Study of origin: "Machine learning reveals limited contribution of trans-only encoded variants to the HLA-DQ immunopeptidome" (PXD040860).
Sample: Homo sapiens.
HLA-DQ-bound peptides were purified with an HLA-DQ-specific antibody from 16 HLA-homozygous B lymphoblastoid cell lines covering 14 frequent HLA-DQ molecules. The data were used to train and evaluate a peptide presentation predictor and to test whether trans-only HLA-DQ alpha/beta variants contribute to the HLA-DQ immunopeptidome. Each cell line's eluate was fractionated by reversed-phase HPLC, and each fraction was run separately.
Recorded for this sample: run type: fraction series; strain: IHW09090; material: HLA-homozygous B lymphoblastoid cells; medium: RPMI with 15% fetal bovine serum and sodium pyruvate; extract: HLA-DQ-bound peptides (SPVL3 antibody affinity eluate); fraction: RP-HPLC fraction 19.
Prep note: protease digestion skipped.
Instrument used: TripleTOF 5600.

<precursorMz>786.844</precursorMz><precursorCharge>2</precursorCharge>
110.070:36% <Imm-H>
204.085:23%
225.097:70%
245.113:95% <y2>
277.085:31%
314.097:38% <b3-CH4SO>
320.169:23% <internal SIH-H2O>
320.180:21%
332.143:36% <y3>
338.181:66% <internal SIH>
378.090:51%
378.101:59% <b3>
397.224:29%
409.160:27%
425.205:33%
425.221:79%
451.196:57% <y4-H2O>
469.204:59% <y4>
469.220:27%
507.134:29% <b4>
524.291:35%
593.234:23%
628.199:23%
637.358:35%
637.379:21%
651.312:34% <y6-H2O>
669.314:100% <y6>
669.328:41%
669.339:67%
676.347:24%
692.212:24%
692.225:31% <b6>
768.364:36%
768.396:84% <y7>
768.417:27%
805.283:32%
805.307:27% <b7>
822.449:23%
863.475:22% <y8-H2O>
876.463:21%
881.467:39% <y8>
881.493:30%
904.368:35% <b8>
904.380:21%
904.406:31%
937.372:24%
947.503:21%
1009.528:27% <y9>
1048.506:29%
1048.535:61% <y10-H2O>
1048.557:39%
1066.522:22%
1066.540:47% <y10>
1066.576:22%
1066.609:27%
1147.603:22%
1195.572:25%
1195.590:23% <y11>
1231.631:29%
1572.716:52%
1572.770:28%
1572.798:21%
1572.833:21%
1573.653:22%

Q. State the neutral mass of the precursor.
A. 1571.673 Da, found by subtracting 1.00728 from the m/z and multiplying the difference by 2.

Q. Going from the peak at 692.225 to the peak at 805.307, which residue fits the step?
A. Taking the difference yields 113.082, in agreement with leucine or isoleucine (L/I), residue mass 113.084.

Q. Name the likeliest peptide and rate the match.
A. DDM[Oxidation]EGQLVSIHSPE, firm, 99%

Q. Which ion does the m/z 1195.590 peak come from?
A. m/z 1195.590 corresponds to y11, i.e. the last 11 residues (EGQLVSIHSPE), charge 1+.

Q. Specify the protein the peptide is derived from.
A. Low affinity immunoglobulin epsilon Fc receptor (FCER2, P06734), residues 192 to 205.

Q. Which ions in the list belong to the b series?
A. b3, b4, b6, b7 and b8.